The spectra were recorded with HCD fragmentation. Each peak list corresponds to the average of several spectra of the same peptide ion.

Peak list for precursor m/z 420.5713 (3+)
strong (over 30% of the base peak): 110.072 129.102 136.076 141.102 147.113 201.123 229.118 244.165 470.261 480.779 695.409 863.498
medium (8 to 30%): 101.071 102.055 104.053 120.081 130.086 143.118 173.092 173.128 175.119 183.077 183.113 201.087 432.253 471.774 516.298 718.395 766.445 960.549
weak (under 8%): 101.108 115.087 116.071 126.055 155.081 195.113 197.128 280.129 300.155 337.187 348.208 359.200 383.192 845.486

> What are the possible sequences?
VEAPPAPKPEPK - confident, 99%

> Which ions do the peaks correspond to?
101.108 K immonium; 102.055 E immonium; 129.102 y1-H2O; 130.086 y1-NH3; 147.113 y1; 173.092 int. EA-CO; 183.077 int. EA-H2O; 195.113 int. PP; 201.087 int. EA; 201.123 a2; 229.118 b2; 244.165 y2; 300.155 b3; 337.187 int. APPA; 348.208 y6 2+; 432.253 y8 2+; 470.261 y4; 471.774 y9-H2O 2+; 480.779 y9 2+; 516.298 y10 2+; 695.409 y6; 766.445 y7; 845.486 y8-H2O; 863.498 y8; 960.549 y9

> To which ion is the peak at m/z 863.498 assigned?
m/z 863.498 is labelled y8, which refers to the last 8 residues (PAPKPEPK), charge 1+.

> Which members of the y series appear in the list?
y1, y2, y4, y6, y7, y8, y9 and y10.

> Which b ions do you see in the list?
b2 and b3.